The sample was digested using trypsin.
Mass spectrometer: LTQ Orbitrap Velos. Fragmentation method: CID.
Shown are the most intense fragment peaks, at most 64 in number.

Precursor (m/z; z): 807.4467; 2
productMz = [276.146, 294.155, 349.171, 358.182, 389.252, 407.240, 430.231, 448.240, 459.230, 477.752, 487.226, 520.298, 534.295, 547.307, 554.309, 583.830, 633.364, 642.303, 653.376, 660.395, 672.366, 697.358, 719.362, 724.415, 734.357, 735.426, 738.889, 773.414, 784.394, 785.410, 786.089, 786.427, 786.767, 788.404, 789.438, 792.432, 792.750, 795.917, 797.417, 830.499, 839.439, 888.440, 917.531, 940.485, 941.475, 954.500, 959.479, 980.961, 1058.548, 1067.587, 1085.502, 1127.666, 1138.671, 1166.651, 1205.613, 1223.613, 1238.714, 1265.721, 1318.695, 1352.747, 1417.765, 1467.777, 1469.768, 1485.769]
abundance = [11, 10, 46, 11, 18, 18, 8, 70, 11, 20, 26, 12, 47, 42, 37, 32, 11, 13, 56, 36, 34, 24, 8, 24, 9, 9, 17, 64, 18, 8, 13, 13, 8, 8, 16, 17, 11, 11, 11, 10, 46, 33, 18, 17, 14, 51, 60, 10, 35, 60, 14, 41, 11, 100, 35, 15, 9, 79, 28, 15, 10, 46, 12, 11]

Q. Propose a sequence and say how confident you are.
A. SGGREPLSGILVVSDK
Certainty: 99%
Competing matches: none in contention

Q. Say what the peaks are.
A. 349.171 y3, 358.182 b4, 407.240 y8-NH3^2+, 430.231 y4-H2O, 448.240 y4, 459.230 a5, 477.752 b10^2+, 487.226 b5, 534.295 b11^2+, 547.307 y5, 583.830 b12^2+, 633.364 b13^2+, 660.395 y6, 697.358 b7, 735.426 y14^2+, 784.394 b8, 830.499 y8, 917.531 y9, 954.500 b10, 1067.587 b11, 1127.666 y11, 1166.651 b12, 1265.721 b13, 1352.747 b14, 1467.777 b15

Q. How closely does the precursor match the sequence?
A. Calculation gives m/z 807.4465, hence an error of +0.3 ppm.

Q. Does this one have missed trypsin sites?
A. 1 (after R4).